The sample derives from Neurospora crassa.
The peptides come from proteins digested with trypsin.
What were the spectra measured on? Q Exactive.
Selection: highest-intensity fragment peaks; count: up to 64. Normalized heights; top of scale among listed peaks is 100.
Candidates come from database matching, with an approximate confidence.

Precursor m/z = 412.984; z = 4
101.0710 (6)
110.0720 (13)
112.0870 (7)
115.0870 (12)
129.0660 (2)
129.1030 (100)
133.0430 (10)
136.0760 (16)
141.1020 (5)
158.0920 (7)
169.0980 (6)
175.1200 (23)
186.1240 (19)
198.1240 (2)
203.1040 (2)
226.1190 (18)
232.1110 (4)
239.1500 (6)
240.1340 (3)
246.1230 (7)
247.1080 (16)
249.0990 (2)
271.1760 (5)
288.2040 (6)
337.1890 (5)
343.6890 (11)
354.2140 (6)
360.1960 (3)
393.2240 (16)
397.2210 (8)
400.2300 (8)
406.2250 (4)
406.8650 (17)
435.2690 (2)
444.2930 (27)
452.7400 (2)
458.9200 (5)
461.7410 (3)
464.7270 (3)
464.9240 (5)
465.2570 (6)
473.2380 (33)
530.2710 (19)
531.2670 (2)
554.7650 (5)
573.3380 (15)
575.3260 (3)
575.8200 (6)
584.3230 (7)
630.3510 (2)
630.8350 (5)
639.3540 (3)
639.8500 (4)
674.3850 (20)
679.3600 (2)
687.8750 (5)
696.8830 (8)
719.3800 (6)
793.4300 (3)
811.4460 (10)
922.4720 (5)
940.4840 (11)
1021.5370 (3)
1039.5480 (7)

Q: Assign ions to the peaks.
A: 175.1200 (y1) | 288.2040 (y2) | 444.2930 (y4) | 573.3380 (y5) | 674.3850 (y6) | 811.4460 (y7) | 406.2250 (y7++) | 940.4840 (y8) | 1039.5480 (y9) | 584.3230 (y10++) | 696.8830 (y12++) | 464.9240 (y12+++) | 129.0660 (b2) | 354.2140 (b4) | 158.0920 (y1-NH3) | 271.1760 (y2-NH3) | 793.4300 (y7-H2O) | 397.2210 (y7-H2O++) | 922.4720 (y8-H2O) | 461.7410 (y8-H2O++) | 1021.5370 (y9-H2O) | 575.3260 (y10-H2O++) | 575.8200 (y10-NH3++) | 639.3540 (y11-H2O++) | 639.8500 (y11-NH3++) | 687.8750 (y12-H2O++) | 239.1500 (b3-H2O) | 240.1340 (b3-NH3) | 337.1890 (b4-NH3) | 169.0980 (b4-NH3++) | 101.0710 (a2) | 719.3800 (internal PQKVEH) | 110.0720 (immonium H) | 112.0870 (immonium R-NH3) | 465.2570 (y12+++ iso1)

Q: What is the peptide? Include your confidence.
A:
#1 AGKPQKVEHTEGVLR [99%]

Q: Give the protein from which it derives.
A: ATP citrate synthase (NCU06783, V5IN52), residues 108 to 122.